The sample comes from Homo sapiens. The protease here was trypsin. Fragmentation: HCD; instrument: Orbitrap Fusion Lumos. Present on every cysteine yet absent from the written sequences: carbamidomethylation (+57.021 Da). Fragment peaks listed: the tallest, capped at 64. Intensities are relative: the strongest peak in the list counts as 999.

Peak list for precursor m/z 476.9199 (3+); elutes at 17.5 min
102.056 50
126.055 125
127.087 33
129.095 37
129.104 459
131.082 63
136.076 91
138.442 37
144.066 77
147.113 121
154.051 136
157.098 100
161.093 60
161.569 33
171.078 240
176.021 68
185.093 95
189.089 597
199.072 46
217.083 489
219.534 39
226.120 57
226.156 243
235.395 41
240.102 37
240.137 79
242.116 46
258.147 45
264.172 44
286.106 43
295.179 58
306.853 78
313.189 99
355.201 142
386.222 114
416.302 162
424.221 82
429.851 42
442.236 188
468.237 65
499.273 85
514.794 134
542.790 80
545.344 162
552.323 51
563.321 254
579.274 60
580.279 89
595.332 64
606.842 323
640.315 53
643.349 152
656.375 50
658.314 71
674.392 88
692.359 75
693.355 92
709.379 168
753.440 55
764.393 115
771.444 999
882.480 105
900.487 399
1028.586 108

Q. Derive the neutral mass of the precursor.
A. Subtract 1.00728 from the m/z and multiply the result by 3: 1427.738 Da.

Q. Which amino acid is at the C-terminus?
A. Lysine, symbol K.

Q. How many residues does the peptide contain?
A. 12 amino acid residues.

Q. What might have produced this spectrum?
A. SESPKEPEQ(deam)LRK, probability 99%

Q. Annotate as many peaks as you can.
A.
102.056: imm E
129.104: y1-H2O+
147.113: y1+
157.098: internal-SP-CO
185.093: internal-SP
189.089: a2+
199.072: b2-H2O+
217.083: b2+
226.156: internal-PK
240.137: internal-KE-H2O
258.147: internal-KE
286.106: b3-H2O+
295.179: internal-SPK-H2O
313.189: internal-SPK
355.201: internal-PKE
386.222: y6++
416.302: y3+
442.236: y7-NH3++
514.794: y8++
545.344: y4+
563.321: y9++
606.842: y10++
656.375: y5-H2O+
658.314: b6+
674.392: y5+
753.440: y6-H2O+
771.444: y6+
882.480: y7-H2O+
900.487: y7+
1028.586: y8+

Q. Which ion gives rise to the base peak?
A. For m/z 771.444, the assignment is y6+: the last 6 residues (PEQLRK), charge 1+.

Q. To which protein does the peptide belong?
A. Heterogeneous nuclear ribonucleoprotein A1 (HNRNPA1, P09651), residues 4 to 15 (shared; other genes: 1).